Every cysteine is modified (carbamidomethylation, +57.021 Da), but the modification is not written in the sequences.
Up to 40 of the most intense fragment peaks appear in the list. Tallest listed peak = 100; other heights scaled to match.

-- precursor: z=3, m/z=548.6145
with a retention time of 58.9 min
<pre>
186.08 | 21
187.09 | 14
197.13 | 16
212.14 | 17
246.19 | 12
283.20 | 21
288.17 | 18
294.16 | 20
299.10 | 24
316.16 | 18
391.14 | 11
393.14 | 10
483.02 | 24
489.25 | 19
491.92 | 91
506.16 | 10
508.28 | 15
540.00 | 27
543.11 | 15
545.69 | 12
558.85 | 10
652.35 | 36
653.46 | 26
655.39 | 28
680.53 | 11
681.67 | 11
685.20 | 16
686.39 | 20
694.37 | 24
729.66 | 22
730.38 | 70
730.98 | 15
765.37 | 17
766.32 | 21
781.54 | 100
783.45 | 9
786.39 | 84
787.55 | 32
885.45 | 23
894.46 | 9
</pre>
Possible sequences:
1) GQPPVVDGELYNEVK [90%]
Monoisotopic mass: 1642.8203 Da
Precursor mass error: +0.9 ppm
Matched intensity: 15%
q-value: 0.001
Neutral mass: 1642.822 Da
Matched peaks:
b2	186.08
y2	246.19
b3	283.20
y4	489.25
y5	652.35
y12 2+	681.67
y6	765.37
y7	894.46

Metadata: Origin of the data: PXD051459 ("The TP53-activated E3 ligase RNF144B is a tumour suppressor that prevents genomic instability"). Sample organism: Mus musculus. Recorded for this sample: material: oncogene-expressing (E1A, HRas G12V) mouse embryonic fibroblasts; genotype: control shRNA (Renilla); medium: DMEM with 10% FBS. The proteins underwent trypsin digestion. The mass spectrometer used was Orbitrap Eclipse, with HCD as the fragmentation method. Fragment masses are of low resolution, good to about 0.5 m/z.